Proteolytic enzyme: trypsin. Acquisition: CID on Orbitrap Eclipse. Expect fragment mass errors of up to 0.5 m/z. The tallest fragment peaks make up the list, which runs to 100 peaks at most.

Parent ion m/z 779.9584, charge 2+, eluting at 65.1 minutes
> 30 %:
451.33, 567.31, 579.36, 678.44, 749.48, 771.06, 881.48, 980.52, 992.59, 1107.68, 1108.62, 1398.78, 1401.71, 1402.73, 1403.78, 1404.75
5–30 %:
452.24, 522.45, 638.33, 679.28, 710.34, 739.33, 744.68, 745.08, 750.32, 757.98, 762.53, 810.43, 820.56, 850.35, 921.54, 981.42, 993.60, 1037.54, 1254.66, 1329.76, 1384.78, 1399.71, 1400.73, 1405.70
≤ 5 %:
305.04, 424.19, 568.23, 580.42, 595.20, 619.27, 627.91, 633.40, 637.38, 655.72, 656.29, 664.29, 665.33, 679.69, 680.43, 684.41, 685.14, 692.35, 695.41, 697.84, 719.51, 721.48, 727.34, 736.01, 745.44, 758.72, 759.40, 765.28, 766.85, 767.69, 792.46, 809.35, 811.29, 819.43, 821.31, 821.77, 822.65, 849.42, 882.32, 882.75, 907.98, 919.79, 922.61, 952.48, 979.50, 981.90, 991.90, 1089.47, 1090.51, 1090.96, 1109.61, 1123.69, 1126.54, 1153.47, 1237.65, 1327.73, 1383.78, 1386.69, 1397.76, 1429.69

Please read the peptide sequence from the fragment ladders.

Precursor neutral mass is 1557.902 Da (m/z 779.9584, charge state 2+).

y series, C-terminal residue first, counted from water plus a proton (19.018):
y1 451.33: +432.31 = K(+304.21)
y2 522.45: +71.12 = A
y3 579.36: +56.91 = G
y4 678.44: +99.08 = V
y5 749.48: +71.04 = A
y6 820.56: +71.08 = A
y7 921.54: +100.98 = T
y8 992.59: +71.05 = A
y9 1107.68: +115.09 = D
From the final y ion to the full peptide (MH+): 451.23 = F with the terminal +304.21

b ions, from the N-terminus, starting at a proton (1.007):
b1 452.24: +451.23 = F with the terminal +304.21
b2 567.31: +115.07 = D
b3 638.33: +71.02 = A
b4 739.33: +101.00 = T
b5 810.43: +71.10 = A
b6 881.48: +71.05 = A
b7 980.52: +99.04 = V
b8 1037.54: +57.02 = G
b9 1108.62: +71.08 = A
Last b ion to MH+ minus water: 432.28 = K(+304.21)

Sequence matched: [TMTpro]-FDATAAVGAK[TMTpro] (theoretical mass 1557.901 Da).

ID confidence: 99%
Fragment annotation: a1+ (424.19); y1+ (451.33); b1+ (452.24); y2+ (522.45); b2+ (567.31); b2+ 13C (568.23); y3+ (579.36); y3+ 13C (580.42); b3+ (638.33); y4+ (678.44); y4+ 13C (679.28); b4+ (739.33); y5+ (749.48); y5+ 13C (750.32); parent-H2O++ (771.06); b5-H2O+ (792.46); b5+ (810.43); b5+ 13C (811.29); y6+ (820.56); b6+ (881.48); b6+ 13C (882.32); y7+ (921.54); y7+ 13C (922.61); b7+ (980.52); b7+ 13C (981.42); y8+ (992.59); y8+ 13C (993.60); b8+ (1037.54); y9+ (1107.68); b9+ (1108.62); b9+ 13C (1109.61)